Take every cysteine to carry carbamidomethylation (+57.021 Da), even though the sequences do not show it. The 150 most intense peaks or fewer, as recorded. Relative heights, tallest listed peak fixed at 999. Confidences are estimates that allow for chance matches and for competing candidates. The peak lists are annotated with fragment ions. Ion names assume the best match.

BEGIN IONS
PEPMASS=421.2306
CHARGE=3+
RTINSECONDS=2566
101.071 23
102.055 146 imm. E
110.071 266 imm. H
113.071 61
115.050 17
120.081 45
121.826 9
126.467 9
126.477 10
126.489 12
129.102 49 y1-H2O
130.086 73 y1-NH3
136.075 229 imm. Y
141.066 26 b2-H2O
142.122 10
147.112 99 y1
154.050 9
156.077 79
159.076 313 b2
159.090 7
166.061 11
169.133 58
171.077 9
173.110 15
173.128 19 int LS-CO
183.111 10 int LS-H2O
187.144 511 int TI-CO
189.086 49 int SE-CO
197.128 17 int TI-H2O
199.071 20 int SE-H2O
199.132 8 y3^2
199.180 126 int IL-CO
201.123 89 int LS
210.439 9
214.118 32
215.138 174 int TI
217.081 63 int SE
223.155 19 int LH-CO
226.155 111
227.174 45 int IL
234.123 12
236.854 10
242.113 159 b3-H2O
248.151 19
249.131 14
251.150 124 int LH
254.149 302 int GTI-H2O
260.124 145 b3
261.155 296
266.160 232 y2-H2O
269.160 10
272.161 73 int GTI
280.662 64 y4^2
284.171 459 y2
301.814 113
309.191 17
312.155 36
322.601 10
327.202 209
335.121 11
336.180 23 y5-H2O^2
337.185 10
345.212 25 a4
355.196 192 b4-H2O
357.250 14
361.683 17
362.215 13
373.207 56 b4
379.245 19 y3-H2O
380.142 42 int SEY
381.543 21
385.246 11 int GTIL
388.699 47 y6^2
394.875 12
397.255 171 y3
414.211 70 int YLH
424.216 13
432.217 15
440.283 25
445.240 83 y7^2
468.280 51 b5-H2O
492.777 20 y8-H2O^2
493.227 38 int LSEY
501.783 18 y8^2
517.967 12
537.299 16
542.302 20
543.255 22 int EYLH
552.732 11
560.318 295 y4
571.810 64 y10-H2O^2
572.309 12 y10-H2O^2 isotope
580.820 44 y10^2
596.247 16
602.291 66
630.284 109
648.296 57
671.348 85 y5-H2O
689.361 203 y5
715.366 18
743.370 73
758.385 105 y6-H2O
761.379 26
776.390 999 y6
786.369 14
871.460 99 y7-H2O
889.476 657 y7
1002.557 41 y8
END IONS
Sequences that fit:
#1 TGTILSEYLHK - 99%
Mods: none
Elemental formula: C57H92N14O18
Calculated mass: 1260.6714 Da
Precursor mass error: -1.1 ppm
Explained intensity: 80%
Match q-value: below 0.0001
From protein: Structural maintenance of chromosomes protein (SMACR_01999, A0A8S8ZS30)
Position in protein: 561-571
Neutral mass: 1260.670 Da

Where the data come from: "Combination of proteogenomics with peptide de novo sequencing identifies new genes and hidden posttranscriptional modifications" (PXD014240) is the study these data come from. In terms of species, the sample is from Sordaria macrospora. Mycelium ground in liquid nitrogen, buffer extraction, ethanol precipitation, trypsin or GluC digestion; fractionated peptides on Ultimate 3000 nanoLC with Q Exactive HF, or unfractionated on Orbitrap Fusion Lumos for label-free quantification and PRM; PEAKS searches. The sample: strain: R19027 (wild type); genotype: wild type; genome: PRJNA391581; material: mycelium; time: 7 days; medium: BMM liquid medium; method: trypsin digestion, pH 8. Protein cleavage by trypsin.